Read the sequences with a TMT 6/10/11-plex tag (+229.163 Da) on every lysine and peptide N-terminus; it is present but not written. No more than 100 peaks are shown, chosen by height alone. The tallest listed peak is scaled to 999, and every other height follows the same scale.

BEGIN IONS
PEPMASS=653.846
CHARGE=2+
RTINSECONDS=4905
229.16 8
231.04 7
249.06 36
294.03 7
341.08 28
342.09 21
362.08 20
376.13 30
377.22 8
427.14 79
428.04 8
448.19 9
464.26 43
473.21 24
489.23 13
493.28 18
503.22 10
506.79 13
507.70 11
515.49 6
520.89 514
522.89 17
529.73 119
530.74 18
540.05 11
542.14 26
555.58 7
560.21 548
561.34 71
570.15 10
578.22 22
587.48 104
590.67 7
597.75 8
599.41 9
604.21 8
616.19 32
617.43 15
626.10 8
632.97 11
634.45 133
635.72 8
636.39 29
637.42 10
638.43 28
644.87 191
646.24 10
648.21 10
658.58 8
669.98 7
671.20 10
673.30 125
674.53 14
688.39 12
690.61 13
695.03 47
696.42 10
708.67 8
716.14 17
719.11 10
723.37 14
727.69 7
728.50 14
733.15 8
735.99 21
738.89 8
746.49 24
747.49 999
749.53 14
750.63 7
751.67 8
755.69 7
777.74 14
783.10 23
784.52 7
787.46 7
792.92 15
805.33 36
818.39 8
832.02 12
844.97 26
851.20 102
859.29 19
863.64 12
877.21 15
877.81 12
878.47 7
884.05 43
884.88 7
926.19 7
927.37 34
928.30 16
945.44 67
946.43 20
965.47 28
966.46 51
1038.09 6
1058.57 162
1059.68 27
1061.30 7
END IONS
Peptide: AFWLPTIDD [99%]
PTMs: only the fixed ones
Molecular formula: C60[13C]4H92N11[15N]O17
Explained intensity: 54%
Bonds covered: 4 of 8
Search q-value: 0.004
Taxon: Homo sapiens
Termini: one end was not made by the enzyme
Order not shown by the fragments: A1-W3, P5-T6
What each peak is: 249.06 y2, 362.08 y3, 560.21 y5, 673.30 y6, 634.45 b3, 747.49 b4, 945.44 b6, 1058.57 b7, 542.14 y5-18, 616.19 b3-18, 644.87 prec-18(2+), 561.34 y5 isotope, 946.43 b6 isotope, 1059.68 b7 isotope

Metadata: Species of origin: Homo sapiens. The sample: material: nuclear lysate; extract: streptavidin enrichment of biotin-tagged chromatin proteins. The proteins underwent trypsin digestion. Data were collected with CID fragmentation on LTQ Orbitrap. The fragment scans are low resolution (about ±0.5 m/z).